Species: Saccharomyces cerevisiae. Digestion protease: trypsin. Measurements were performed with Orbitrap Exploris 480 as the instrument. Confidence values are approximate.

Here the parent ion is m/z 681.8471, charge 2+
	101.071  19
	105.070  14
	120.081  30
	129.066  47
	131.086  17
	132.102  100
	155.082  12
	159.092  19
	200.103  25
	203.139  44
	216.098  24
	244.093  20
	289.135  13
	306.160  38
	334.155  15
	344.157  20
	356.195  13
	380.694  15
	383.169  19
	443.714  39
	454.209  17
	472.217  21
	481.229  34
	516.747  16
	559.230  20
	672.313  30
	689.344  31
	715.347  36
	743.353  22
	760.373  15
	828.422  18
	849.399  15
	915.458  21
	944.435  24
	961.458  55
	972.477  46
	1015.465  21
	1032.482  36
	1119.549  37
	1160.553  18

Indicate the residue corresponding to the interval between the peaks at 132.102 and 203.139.
Spacing 71.037 -> alanine (A), residue mass 71.037.

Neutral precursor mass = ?
Take the m/z, subtract 1.00728, multiply what remains by 2, and you get 1361.680 Da.

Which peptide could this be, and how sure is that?
WFAGNLASGGAAGAL
Estimated probability: 90%
Other possibilities: none

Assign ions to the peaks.
132.102 is y1; 961.458 is b10; 129.066 is int AG; 203.139 is y2; 306.160 is a2; 1032.482 is b11; 689.344 is b6; 120.081 is Imm-F; 672.313 is b6-NH3; 200.103 is int GAA; 944.435 is b10-NH3; 216.098 is int ASG; 743.353 is b7-NH3; 1015.465 is b11-NH3; 559.230 is b5-NH3; 159.092 is Imm-W; 101.071 is int AG-CO; 1160.553 is b13; 760.373 is b7; 334.155 is b2; 356.195 is int AGNL